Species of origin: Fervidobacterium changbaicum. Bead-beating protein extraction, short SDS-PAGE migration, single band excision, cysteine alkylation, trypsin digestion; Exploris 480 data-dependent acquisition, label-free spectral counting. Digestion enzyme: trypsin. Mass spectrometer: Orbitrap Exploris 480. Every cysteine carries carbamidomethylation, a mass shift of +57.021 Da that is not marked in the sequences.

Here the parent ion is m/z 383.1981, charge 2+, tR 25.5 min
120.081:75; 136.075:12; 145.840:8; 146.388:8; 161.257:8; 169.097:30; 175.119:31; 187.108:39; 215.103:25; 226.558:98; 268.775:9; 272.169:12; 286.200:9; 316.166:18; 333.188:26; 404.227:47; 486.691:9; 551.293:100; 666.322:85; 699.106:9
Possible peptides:
#1 VDFASAR | 0.99
Modified residues: none; Monoisotopic mass: 764.3817 Da; Intensity explained: 68%; Bonds covered: 5 of 6; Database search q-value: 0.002; Protein's organism: Fervidobacterium changbaicum; Neutral mass: 764.382 Da
Assigned peaks:
120.081:75 immonium F; 136.075:12 none; 145.840:8 none; 146.388:8 none; 161.257:8 none; 169.097:30 none; 175.119:31 y1; 187.108:39 a2; 215.103:25 b2; 226.558:98 none; 268.775:9 none; 272.169:12 none; 286.200:9 none; 316.166:18 y3-NH3; 333.188:26 y3; 404.227:47 y4; 486.691:9 none; 551.293:100 y5; 666.322:85 y6; 699.106:9 none